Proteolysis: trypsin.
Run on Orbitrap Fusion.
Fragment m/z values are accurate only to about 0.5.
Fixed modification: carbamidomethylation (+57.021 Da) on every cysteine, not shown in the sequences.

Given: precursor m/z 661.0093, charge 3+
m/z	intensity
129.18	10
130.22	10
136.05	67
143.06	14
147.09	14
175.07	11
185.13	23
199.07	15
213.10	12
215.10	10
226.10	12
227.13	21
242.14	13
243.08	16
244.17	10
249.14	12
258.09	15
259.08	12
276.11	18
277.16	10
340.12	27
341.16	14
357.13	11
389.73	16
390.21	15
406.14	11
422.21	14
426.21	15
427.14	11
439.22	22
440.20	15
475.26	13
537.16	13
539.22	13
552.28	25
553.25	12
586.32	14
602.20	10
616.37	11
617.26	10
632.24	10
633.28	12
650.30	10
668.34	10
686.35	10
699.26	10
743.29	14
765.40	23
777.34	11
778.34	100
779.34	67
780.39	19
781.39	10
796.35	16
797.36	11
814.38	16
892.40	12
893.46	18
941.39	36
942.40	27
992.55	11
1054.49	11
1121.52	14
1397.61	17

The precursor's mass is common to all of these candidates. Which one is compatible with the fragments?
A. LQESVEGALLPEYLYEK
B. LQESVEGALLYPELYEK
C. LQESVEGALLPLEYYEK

Candidate B. b and y ions with a match: 10 for A, 13 for B and 10 for C.

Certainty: 0.99
Assigned peaks:
m/z 147.09: y1
m/z 276.11: y2
m/z 439.22: y3
m/z 552.28: y4
m/z 778.34: y6
m/z 389.73: y6++
m/z 941.39: y7
m/z 1054.49: y8
m/z 242.14: b2
m/z 686.35: b6
m/z 743.29: b7
m/z 814.38: b8
m/z 602.20: b11++
m/z 258.09: y2-H2O
m/z 422.21: y3-NH3
m/z 539.22: b5-H2O
m/z 668.34: b6-H2O
m/z 796.35: b8-H2O
m/z 136.05: immonium Y
m/z 553.25: y4 isotope
m/z 942.40: y7 isotope